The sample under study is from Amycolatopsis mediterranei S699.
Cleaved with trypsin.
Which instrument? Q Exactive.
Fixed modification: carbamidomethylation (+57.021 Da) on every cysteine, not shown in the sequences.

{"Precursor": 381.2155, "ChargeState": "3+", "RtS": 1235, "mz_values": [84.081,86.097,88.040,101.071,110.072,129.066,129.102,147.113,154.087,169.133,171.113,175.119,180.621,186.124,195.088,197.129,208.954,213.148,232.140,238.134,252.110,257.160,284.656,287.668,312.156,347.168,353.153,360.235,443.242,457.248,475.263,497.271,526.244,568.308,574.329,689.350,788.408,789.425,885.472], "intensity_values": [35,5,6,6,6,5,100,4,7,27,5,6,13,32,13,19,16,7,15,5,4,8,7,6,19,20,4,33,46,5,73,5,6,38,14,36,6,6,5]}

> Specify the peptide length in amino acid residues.
It has 11 residues.

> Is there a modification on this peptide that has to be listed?
Nope.

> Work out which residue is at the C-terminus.
Lysine (K)

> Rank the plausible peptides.
AGKPVDVDGRK
How sure: near certain, 99%

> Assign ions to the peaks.
84.081 is imm. K-17 | 88.040 is imm. D | 101.071 is a2 | 129.066 is b2 | 129.102 is y1-18 | 147.113 is y1 | 169.133 is int. PV-28 | 180.621 is y3^2+ | 186.124 is int. GK | 197.129 is int. PV | 238.134 is y4^2+ | 257.160 is b3 | 284.656 is b6^2+ | 287.668 is y5^2+ | 312.156 is int. PVD | 360.235 is y3 | 443.242 is y8^2+ | 457.248 is y4-18 | 475.263 is y4 | 568.308 is b6 | 574.329 is y5 | 689.350 is y6 | 885.472 is y8

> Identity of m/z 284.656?
m/z 284.656 is b6^2+: the first 6 residues (AGKPVD), charge 2+.